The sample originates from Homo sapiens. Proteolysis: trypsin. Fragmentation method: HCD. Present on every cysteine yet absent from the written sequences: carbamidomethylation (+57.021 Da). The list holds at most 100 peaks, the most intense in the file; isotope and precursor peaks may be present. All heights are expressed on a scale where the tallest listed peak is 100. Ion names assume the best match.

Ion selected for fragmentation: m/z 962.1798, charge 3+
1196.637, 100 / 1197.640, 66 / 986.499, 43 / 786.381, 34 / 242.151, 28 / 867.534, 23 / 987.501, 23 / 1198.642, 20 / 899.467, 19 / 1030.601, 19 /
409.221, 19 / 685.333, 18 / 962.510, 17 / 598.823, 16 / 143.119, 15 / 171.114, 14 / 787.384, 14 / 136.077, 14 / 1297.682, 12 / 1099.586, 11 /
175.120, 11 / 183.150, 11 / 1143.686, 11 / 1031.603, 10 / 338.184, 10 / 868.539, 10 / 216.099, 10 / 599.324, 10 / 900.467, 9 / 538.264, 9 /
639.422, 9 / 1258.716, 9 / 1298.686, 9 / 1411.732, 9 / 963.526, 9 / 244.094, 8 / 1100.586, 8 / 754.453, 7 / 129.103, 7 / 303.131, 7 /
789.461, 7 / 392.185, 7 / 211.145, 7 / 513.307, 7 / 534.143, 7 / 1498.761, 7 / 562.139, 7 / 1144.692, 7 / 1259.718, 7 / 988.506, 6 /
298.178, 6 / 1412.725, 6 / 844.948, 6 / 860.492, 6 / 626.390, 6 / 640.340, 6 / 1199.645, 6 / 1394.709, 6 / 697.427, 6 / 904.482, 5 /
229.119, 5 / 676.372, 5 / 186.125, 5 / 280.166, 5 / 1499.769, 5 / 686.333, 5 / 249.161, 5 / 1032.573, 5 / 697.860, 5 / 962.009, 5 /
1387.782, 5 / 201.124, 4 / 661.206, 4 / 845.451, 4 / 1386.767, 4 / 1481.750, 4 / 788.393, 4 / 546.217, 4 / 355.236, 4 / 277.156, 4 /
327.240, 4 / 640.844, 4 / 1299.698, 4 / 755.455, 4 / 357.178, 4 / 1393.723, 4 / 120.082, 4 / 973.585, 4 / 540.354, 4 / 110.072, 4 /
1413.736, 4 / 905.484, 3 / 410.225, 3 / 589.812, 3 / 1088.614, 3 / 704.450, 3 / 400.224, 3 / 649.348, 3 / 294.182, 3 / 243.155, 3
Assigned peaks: 175.120 -> y1 +R; 338.184 -> y2 +Y; 409.221 -> y3 +A; 538.264 -> y4 +E; 685.333 -> y5 +F; 786.381 -> y6 +T; 899.467 -> y7 +L; 986.499 -> y8 +S; 1099.586 -> y9 +L; 1196.637 -> y10 +P; 598.823 -> y10++; 1297.682 -> y11 +T; 649.348 -> y11++; 1411.732 -> y12 +N; 1498.761 -> y13 +S; 171.114 -> b2 +GI; 242.151 -> b3 +A; 355.236 -> b4 +L; 540.354 -> b6 +GK; 639.422 -> b7 +V; 754.453 -> b8 +D; 867.534 -> b9 +I; 1030.601 -> b10 +Y; 1143.686 -> b11 +L; 1258.716 -> b12 +D; 1386.767 -> b13 +Q; 844.948 -> b16++ +SNT; 589.812 -> y10-H2O++; 640.340 -> y11-H2O++; 1393.723 -> y12-H2O; 1394.709 -> y12-NH3; 697.860 -> y12-NH3++; 1481.750 -> y13-NH3; 143.119 -> a2; 327.240 -> a4; 183.150 -> int. PL-CO; 186.125 -> int. GK; 201.124 -> int. LS; 211.145 -> int. PL; 216.099 -> int. QS; 229.119 -> int. DI; 244.094 -> int. DQ; 249.161 -> int. IY-CO; 277.156 -> int. IY; 280.166 -> int. PLS-H2O; 298.178 -> int. PLS; 303.131 -> int. SNT; 357.178 -> int. LDQ; 392.185 -> int. DIY; 400.224 -> int. GKVD; 120.082 -> imm. F; 136.077 -> imm. Y; 243.155 -> b3 iso1; 410.225 -> y3 iso1; 599.324 -> y10++ iso1; 640.844 -> y11-H2O++ iso1; 686.333 -> y5 iso1; 755.455 -> b8 iso1; 787.384 -> y6 iso1; 788.393 -> y6 iso2; 845.451 -> b16++ iso1; 868.539 -> b9 iso1; 900.467 -> y7 iso1; 987.501 -> y8 iso1; 988.506 -> y8 iso2; 1031.603 -> b10 iso1; 1100.586 -> y9 iso1; 1144.692 -> b11 iso1; 1197.640 -> y10 iso1; 1198.642 -> y10 iso2; 1199.645 -> y10 iso3; 1259.718 -> b12 iso1; 1298.686 -> y11 iso1; 1299.698 -> y11 iso2; 1412.725 -> y12 iso1; 1413.736 -> y12 iso2; 1499.769 -> y13 iso1
Putative peptide: GIALGKVDIYLDQSNTPLSLTFEAYR (0.99)
Molecular formula: C131H206N32O41 | Mass error: +5.5 ppm | Species: Homo sapiens | Order not shown by the fragments: G1-I2, G5-K6